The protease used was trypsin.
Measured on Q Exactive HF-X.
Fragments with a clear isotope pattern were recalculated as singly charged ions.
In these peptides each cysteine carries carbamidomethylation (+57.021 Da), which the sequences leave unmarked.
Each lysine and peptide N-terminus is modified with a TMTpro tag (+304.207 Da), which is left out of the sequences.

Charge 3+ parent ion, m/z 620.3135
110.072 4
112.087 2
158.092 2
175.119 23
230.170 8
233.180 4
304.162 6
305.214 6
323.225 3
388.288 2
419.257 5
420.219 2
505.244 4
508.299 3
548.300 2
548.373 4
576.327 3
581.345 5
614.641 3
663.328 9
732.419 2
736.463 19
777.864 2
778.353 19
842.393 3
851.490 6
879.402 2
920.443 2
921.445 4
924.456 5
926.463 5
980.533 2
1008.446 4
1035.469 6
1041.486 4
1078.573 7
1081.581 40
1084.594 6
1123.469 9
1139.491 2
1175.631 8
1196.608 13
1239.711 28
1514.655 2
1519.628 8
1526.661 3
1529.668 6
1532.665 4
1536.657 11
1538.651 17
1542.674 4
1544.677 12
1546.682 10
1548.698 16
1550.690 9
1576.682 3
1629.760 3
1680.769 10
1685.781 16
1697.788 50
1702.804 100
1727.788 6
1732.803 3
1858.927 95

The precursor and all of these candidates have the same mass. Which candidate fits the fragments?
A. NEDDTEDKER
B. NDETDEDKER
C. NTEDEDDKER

Best fit: A
b and y ions that find a matching peak: 14 for A, 11 for B and 7 for C.

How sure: 99%
Marked peaks:
* 112.087 = Imm-R-NH3
* 158.092 = y1-NH3
* 175.119 = y1
* 304.162 = y2
* 305.214 = tag ion
* 419.257 = b1
* 548.300 = b2
* 614.641 = precursor-NH3+++
* 663.328 = b3
* 736.463 = y3
* 778.353 = b4
* 851.490 = y4
* 879.402 = b5
* 980.533 = y5
* 1008.446 = b6
* 1081.581 = y6
* 1123.469 = b7
* 1196.608 = y7
* 1858.927 = precursor